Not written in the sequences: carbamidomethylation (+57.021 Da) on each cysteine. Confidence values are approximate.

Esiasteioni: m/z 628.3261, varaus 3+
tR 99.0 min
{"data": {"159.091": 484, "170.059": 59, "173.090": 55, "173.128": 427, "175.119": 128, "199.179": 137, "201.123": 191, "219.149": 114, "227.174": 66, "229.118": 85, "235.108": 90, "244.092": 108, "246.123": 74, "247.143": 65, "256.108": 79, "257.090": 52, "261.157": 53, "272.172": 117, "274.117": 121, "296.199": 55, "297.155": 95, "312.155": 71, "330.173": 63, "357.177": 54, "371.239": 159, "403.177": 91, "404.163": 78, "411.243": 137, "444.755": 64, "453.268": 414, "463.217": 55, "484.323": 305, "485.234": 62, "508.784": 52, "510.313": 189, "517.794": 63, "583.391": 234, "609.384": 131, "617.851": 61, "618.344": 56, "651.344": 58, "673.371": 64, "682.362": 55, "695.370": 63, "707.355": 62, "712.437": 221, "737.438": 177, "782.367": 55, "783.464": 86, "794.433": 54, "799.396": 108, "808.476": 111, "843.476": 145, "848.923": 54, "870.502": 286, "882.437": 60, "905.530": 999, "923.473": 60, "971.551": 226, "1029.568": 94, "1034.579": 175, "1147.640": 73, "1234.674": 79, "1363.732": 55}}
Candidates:
1. WSFVESLEPAQVVHVR - 0.99
Calculated mass: 1881.9737 Da | Error: -9.2 ppm | Intensity explained: 51% | Backbone bonds with an ion: 12 of 15 | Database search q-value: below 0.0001 | Order not shown by the fragments: W1-S2, F3-V4, H14-V15
Annotated peaks: 159.091 = W immonium, 175.119 = y1, 229.118 = int. VE, 235.108 = int. SF, 246.123 = a2, 247.143 = y4-NH3++, 256.108 = b2-H2O, 274.117 = b2, 297.155 = int. PAQ, 403.177 = b3-H2O, 411.243 = y3, 444.755 = y8-NH3++, 453.268 = y8++, 463.217 = int. SFVE, 508.784 = y9-H2O++, 510.313 = y4, 517.794 = y9++, 609.384 = y5, 617.851 = y11++, 673.371 = y12-H2O++, 682.362 = y12++, 737.438 = y6, 808.476 = y7, 905.530 = y8, 1034.579 = y9, 1147.640 = y10, 1234.674 = y11, 1363.732 = y12
Apparently also in the isolation window: TVNELQNLTSAEVIVPR (3+), giving 201.123 = b2, 272.172 = y2, 371.239 = y3, 484.323 = y4, 583.391 = y5, 712.437 = y6, 783.464 = y7, 799.396 = b7, 870.502 = y8, 971.551 = y9

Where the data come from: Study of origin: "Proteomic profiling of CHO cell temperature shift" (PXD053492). The sample analysed here came from Cricetulus griseus. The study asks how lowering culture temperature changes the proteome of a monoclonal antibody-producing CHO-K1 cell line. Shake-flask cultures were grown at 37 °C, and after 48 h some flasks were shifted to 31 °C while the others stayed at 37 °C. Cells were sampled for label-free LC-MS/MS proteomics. The sample: strain: CHO-K1 (monoclonal antibody producing); material: cells; medium: SFM-II; treatment: temperature shift to 31 °C. Protease: trypsin. Instrument: Orbitrap Eclipse; fragmentation: HCD.